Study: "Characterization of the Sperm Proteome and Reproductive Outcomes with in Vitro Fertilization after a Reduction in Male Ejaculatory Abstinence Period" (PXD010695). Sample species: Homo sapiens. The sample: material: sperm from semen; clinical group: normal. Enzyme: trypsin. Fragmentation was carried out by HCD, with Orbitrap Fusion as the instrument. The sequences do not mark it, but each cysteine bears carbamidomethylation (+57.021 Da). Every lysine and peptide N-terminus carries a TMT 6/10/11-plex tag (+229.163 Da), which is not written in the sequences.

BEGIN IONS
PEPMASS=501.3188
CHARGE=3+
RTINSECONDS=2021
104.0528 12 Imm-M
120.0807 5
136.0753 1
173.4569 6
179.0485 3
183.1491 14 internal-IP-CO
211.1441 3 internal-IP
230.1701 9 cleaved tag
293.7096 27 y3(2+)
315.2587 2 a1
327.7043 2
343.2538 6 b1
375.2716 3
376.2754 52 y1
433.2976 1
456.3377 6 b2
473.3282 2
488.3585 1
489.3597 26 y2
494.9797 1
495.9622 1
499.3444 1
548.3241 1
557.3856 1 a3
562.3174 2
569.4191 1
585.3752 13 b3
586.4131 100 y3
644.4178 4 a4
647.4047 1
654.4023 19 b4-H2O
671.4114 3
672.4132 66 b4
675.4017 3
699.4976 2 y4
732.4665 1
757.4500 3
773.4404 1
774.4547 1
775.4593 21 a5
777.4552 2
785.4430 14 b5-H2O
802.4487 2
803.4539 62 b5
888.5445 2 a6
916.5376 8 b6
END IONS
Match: LLESMIPIK, 0.99
Modifications: only the fixed ones; Share of listed intensity explained: 90%; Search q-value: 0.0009; Source protein: Protein YIPF3 (YIPF3, Q9GZM5); Organism: Homo sapiens; Residues the ladder does not order: none